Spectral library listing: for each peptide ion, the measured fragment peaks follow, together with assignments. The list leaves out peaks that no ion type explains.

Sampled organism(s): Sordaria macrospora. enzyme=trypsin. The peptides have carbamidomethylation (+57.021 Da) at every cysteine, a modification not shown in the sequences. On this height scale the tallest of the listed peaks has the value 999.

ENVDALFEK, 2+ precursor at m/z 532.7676
84.045	380	immonium E-H2O
84.081	251	immonium K-NH3
86.097	687	immonium L/I
102.055	283	a1
120.081	523	immonium F
129.102	445	y1-H2O
130.086	194	y1-NH3
147.113	442	y1
187.071	151	int DA
226.082	485	b2-H2O
244.092	324	b2
258.144	303	y2-H2O
276.155	315	y2
277.117	112	int FE
286.138	100	int VDA
300.155	212	int DAL
325.149	177	b3-H2O
423.222	600	y3
440.176	263	b4-H2O
511.215	107	b5-H2O
536.308	333	y4
607.345	658	y5
722.372	999	y6
821.441	312	y7
Match confidence: 0.99

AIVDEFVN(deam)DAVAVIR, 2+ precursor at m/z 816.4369
120.081	115	immonium F
157.134	499	a2
175.119	138	y1
185.129	640	b2
215.103	135	int VD
245.076	94	int DE
277.118	28	int EF
284.195	92	b3
288.203	130	y2
344.145	168	int VDE
387.270	117	y3
392.142	126	int DEF
399.224	104	b4
458.309	222	y4
491.213	113	int VDEF
500.272	36	a5
528.266	99	b5
557.380	151	y5
628.414	337	y6
675.335	74	b6
743.441	318	y7
858.468	985	y8
957.537	999	y9
1104.605	934	y10
1215.626	62	y11-H2O
1233.644	303	y11
1348.672	768	y12
1447.751	325	y13
Match confidence: 0.99

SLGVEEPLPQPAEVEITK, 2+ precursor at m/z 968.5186
157.097	69	int GV
173.128	80	a2
201.123	127	b2
226.118	115	int PQ
258.145	288	b3
259.093	115	int EE
329.217	156	a4
357.215	82	b4
415.182	65	int GVEE
468.244	81	b5-H2O
490.287	65	y4
526.248	69	int PAEVE
589.359	76	y5
597.288	95	b6-H2O
615.302	82	b6
639.333	64	int PAEVEI
825.439	86	b8
886.488	594	y8
1111.597	999	y10
1321.745	448	y12
1433.761	79	y13-NH3
1450.769	74	y13
1451.772	99	y13 M+1
1579.816	97	y14
1580.819	169	y14 M+1
Match confidence: 0.99

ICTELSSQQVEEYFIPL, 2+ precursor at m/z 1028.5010
201.124	22	int LS
229.154	999	y2
259.093	29	int EE
274.122	21	b2
311.137	11	int YF
342.240	31	y3
358.163	13	int VEE
391.127	15	int CTE
422.157	15	int EEY
504.211	59	b4
589.298	11	a5
617.296	41	b5
686.314	24	b6-H2O
901.408	28	b8-H2O
919.417	20	b8
1047.477	67	b9
1128.535	14	b10-H2O
1146.550	53	b10
1275.582	24	b11
1386.611	34	b12-H2O
1404.630	77	b12
1567.680	26	b13
Match confidence: 0.99

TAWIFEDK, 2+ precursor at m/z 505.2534
74.061	177	a1
84.045	35	immonium E-H2O
84.081	57	immonium K-NH3
86.097	120	immonium L/I
120.081	66	immonium F
129.102	97	y1-H2O
130.086	39	y1-NH3
145.097	999	a2
147.113	99	y1
159.091	729	immonium W
173.092	394	b2
233.166	54	int IF-CO
244.128	33	y2-H2O
249.124	25	int FE-CO
258.123	75	int AW
261.160	41	int IF
262.139	325	y2
272.176	311	int WI-CO
277.118	35	int FE
300.171	134	int WI
359.171	101	b3
373.171	131	y3-H2O
391.181	143	y3
392.144	75	int FED
410.696	49	y6-NH3++
447.239	33	int WIF
520.243	21	y4-H2O
538.251	577	y4
651.334	430	y5
837.412	384	y6
908.449	38	y7
Match confidence: 0.99